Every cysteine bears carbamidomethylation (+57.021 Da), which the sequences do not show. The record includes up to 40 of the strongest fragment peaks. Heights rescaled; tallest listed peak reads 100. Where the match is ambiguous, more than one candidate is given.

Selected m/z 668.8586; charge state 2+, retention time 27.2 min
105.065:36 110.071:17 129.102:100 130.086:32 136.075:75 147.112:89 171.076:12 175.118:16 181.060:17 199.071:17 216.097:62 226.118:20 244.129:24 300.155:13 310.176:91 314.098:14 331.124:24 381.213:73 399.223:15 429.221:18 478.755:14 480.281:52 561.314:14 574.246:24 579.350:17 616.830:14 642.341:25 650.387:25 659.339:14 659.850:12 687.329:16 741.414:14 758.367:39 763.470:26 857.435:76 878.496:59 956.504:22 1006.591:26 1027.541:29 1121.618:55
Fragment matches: 129.102 y1-H2O | 130.086 y1-NH3 | 136.075 imm(Y) | 147.112 y1 | 199.071 b2-NH3 | 216.097 b2 | 244.129 int DK | 300.155 int DLA | 310.176 y2 | 314.098 b3-NH3 | 331.124 b3 | 381.213 y3 | 399.223 int DLAV | 429.221 b8^2+ | 478.755 b9^2+ | 480.281 y4 | 561.314 y10^2+ | 574.246 b5 | 579.350 y5 | 616.830 y11-NH3^2+ | 650.387 y6 | 659.339 a6 | 659.850 precursor-H2O^2+ | 687.329 b6 | 758.367 b7 | 763.470 y7 | 857.435 b8 | 878.496 y8 | 956.504 b9 | 1006.591 y9 | 1027.541 b10 | 1121.618 y10
Candidates, best first:
- SQDKDLAVVAYK, 0.99
Theoretical neutral mass: 1335.7034 Da
Cleavages seen: 10 of 11
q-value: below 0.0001
Protein match: Elongation factor Ts (tsf, A0AAD1BI84)
Position in protein: 320-331
Neutral mass: 1335.703 Da

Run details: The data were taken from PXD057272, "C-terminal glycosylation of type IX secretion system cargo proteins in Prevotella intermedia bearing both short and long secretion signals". organism=Prevotella intermedia ATCC 25611 = DSM 20706. Sample details: strain: ATCC 25611; medium: brain-heart infusion and tryptic soy broth with hemin, vitamin K and cysteine; time: 24 h growth. Digest: trypsin. Acquisition instrument: Orbitrap Fusion Lumos.